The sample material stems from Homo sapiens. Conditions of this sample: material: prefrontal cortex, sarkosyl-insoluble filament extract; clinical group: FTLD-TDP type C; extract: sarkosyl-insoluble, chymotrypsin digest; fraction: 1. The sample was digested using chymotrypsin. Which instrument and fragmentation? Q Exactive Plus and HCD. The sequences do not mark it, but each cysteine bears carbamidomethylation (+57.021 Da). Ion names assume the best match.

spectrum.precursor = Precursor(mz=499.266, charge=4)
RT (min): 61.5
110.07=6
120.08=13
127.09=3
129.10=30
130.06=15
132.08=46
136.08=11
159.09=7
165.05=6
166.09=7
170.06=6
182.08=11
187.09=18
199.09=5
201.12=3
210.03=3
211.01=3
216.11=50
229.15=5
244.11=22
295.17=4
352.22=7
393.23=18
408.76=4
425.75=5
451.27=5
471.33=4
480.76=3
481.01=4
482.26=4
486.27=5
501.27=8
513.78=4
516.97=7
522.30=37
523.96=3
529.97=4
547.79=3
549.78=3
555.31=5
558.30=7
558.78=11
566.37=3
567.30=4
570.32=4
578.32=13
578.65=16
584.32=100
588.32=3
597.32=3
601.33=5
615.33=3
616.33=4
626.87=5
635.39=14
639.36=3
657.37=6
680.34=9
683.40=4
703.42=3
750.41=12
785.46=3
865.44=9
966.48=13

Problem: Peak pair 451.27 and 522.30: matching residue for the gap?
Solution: Gap: 71.03 | Match: alanine (A) | Residue mass: 71.04

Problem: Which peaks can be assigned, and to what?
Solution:
182.08	y1
295.17	y2
451.27	y3
522.30	y4
635.39	y5
750.41	y6
865.44	y7
966.48	y8
547.79	y9^2
516.97	y13^3
555.31	y14^3
584.32	y15^3
244.11	b2
680.34	b12^2
567.30	b15^3
588.32	y10-H2O^2
216.11	a2
136.08	imm. Y
159.09	imm. W

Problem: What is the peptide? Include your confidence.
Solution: GWSDRAKVKTDDIARIY
How sure: very high
Other contenders: none in contention

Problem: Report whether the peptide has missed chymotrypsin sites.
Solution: Yes, 1; the enzyme did not cut after W2.

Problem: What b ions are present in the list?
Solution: b2, b12 and b15.

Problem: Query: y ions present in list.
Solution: y1, y2, y3, y4, y5, y6, y7, y8, y9, y13, y14 and y15.

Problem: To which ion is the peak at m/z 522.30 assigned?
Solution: That peak, m/z 522.30, is y4: the last 4 residues (ARIY), charge 1+.